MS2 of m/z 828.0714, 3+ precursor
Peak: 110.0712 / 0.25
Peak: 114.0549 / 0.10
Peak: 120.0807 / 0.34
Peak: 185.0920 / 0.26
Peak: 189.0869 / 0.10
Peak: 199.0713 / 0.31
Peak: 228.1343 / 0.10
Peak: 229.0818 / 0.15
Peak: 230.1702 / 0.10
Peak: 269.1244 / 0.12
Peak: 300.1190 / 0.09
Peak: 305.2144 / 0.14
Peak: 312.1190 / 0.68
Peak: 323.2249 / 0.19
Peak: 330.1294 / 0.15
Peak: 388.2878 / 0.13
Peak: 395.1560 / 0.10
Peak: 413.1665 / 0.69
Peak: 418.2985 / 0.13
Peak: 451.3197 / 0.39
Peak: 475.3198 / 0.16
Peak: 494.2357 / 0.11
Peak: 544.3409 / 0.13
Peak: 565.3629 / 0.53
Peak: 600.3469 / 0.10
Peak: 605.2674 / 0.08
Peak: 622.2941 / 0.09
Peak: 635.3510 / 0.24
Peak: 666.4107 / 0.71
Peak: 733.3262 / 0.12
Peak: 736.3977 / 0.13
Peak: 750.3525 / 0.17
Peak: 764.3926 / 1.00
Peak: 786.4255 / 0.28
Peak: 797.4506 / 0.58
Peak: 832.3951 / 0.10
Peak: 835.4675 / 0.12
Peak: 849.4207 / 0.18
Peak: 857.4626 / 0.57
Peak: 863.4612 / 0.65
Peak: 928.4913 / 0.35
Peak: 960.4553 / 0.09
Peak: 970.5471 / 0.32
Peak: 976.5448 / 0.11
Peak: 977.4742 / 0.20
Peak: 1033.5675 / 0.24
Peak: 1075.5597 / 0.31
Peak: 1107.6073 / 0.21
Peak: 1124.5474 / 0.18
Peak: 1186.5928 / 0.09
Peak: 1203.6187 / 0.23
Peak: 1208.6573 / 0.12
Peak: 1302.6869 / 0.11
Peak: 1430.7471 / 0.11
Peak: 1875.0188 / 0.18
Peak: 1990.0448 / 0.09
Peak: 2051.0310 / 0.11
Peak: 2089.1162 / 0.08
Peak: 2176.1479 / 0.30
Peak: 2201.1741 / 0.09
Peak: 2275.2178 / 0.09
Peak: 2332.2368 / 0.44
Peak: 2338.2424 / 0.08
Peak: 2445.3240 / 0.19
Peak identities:
451.3197,y1 +K(tmtpro)
565.3629,y2 +N
666.4107,y3 +T
797.4506,y4 +M
928.4913,y5 +M
1075.5597,y6 +F
1203.6187,y7 +Q
1302.6869,y8 +V
1430.7471,y10 +GA
114.0549,b1 +(ac)-A
229.0818,b2 +D
330.1294,b3 +T
1186.5928,y7-17
312.1190,b3-18
413.1665,b4-18
228.1343,GAV internal
269.1244,PNG internal
494.2357,PNGPQ internal
120.0807,imm F
305.2144,whole tag
Ranked matches:
* (ac)-ADTTPNGPQGAGAVQFMMTNK(tmtpro) (0.99)
Molecular formula: C99[13C]7H169N27[15N]2O35S2
Share of listed intensity explained: 40%
Source protein: Transmembrane protein 33 (Tmem33, Q9Z142)
Protein positions: 2-22
Organism: Rattus norvegicus
Precursor neutral mass: 2481.192 Da

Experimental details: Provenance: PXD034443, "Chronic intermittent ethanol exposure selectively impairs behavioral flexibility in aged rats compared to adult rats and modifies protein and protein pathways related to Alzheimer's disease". Sample source (organism): Rattus norvegicus. Sample conditions: material: hippocampus; time: young adult (8 weeks old at start); tmt mix: ethanol gavage and water gavage rats; fraction: 23. Proteins were cut into peptides with trypsin. MS used: Q Exactive HF.